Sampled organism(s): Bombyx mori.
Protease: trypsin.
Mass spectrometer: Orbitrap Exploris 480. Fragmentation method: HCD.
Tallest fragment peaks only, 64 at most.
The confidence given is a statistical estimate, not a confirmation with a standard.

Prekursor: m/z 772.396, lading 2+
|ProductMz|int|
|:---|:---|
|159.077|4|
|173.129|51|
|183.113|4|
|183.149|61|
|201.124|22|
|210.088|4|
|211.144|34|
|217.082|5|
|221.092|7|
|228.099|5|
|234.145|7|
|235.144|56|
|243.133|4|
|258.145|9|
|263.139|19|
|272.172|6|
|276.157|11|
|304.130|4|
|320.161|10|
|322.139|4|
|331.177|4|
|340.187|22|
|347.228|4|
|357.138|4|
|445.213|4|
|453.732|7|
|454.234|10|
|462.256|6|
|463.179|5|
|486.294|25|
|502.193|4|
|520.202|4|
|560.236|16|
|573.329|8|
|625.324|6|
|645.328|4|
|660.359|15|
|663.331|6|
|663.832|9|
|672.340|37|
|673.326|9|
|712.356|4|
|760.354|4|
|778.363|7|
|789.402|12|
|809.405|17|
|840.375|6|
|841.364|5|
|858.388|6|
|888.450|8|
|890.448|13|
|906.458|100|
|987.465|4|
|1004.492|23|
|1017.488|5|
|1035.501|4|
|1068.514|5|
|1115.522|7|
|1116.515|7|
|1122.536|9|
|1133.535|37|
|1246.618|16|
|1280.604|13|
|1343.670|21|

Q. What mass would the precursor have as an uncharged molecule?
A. By the relation M = (m/z − 1.00728) × 2, M is 1542.777 Da.

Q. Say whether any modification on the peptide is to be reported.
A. The answer is no.

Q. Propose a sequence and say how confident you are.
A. TVPLENTESSPIEK (almost certain)

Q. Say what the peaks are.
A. 173.13 -> a2 | 183.11 -> b2-H2O | 201.12 -> b2 | 258.15 -> y2-H2O | 276.16 -> y2 | 340.19 -> PLE internal | 454.23 -> PLEN internal | 486.29 -> y4 | 573.33 -> y5 | 660.36 -> y6 | 663.33 -> y12-H2O^2+ | 663.83 -> y12-NH3^2+ | 672.34 -> y12^2+ | 789.40 -> y7 | 890.45 -> y8 | 987.47 -> y9-NH3 | 1004.49 -> y9 | 1115.52 -> y10-H2O | 1116.52 -> y10-NH3 | 1133.54 -> y10 | 1246.62 -> y11 | 1343.67 -> y12

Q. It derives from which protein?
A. Enolase-phosphatase E1 (A0A8R2R8M9), residues 1986 to 1999.

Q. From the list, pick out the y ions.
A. y2, y4, y5, y6, y7, y8, y9, y10, y11 and y12.